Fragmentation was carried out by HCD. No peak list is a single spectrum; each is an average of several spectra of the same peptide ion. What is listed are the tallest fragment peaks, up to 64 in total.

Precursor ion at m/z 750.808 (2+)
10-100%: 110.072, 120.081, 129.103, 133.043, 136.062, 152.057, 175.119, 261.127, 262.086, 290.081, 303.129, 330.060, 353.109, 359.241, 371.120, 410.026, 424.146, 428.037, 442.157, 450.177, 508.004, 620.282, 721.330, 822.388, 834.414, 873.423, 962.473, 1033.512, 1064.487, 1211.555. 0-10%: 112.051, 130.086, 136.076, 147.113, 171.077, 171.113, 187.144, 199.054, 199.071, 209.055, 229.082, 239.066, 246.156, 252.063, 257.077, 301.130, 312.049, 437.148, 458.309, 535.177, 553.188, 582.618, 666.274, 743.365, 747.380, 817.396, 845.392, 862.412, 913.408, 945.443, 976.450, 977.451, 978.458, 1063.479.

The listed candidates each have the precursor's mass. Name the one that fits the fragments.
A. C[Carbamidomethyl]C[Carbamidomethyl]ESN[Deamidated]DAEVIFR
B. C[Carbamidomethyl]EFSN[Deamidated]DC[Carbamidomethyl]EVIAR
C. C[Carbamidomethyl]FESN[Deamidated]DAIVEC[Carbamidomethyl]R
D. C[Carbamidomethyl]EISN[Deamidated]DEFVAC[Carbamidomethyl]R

B = C[Carbamidomethyl]EFSN[Deamidated]DC[Carbamidomethyl]EVIAR. Count of matched b and y ions: 1 for A, 11 for B, 6 for C and 3 for D.

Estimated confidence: confident
Annotated peaks: 120.081 (Imm-F), 133.043 (a1), 175.119 (y1), 246.156 (y2), 262.086 (a2), 290.081 (b2), 359.241 (y3), 437.148 (b3), 458.309 (y4), 747.380 (y6), 845.392 (y7-NH3), 862.412 (y7), 977.451 (y8), 978.458 (y8 iso1), 1064.487 (y9), 1211.555 (y10)